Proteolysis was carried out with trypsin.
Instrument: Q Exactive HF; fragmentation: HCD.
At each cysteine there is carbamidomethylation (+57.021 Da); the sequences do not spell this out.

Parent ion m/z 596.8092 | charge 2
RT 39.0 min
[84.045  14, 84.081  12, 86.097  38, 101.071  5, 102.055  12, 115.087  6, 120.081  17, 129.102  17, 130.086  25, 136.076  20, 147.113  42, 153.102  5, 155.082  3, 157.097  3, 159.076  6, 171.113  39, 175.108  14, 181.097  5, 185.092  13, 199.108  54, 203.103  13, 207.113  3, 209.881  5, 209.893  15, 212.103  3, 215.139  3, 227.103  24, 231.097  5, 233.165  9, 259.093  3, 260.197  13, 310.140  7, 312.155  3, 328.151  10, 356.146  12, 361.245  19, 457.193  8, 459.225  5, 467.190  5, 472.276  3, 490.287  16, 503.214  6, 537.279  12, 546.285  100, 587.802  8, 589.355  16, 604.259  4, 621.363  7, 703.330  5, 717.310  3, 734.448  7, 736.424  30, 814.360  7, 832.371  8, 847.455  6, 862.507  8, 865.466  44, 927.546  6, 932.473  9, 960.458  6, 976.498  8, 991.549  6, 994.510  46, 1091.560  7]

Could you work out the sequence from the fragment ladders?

Precursor: m/z 596.8092; charge: 2+; neutral mass: 1191.604 Da.

y ions in order from the C-terminus, measured from water plus a proton (19.018):
y1 147.113: +128.095 = K
y2 260.197: +113.084 = L/I
y3 361.245: +101.048 = T
y4 490.287: +129.042 = E
y5 589.355: +99.068 = V
y6 736.424: +147.069 = F
y7 865.466: +129.042 = E
y8 994.510: +129.044 = E
y9 1091.560: +97.050 = P
MH+ exceeds the last y ion by 101.05, corresponding to T

b series, read from the N-terminus, starting from a proton (1.007):
b2 199.108: +198.101 = tentatively P + T, order unknown
b3 328.151: +129.043 = E
b4 457.193: +129.042 = E
b5 604.259: +147.066 = F
b6 703.330: +99.071 = V
b7 832.371: +129.041 = E
The last b ion falls 342.23 short of MH+ minus water, which corresponds to an unresolved gap

Match: TPEEFVETIK, calculated mass 1191.602 Da. The ladders do not distinguish L from I.

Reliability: confident, 99%
Matched peaks: y9++ (546.285); b2 (199.108); y8 (994.510); y7 (865.466); y1 (147.113); a2 (171.113); Imm-L/I (86.097); y6 (736.424); y1-NH3 (130.086); int. PE (227.103); y3 (361.245); y1-H2O (129.102); Imm-F (120.081); y4 (490.287); y5 (589.355); Imm-E-H2O (84.045); int. ET-CO (203.103); y2 (260.197); Imm-E (102.055); y9-H2O++ (537.279); int. PEE (356.146); Imm-K-NH3 (84.081); b3 (328.151); y8-H2O (976.498); b4 (457.193); parent-H2O++ (587.802); b7 (832.371); y9 (1091.560); b3-H2O (310.140); b7-H2O (814.360); int. PEEF (503.214); y7-H2O (847.455); int. ET (231.097); b2-H2O (181.097); b6 (703.330); b5 (604.259); int. EE (259.093); int. TI (215.139); y4-H2O (472.276)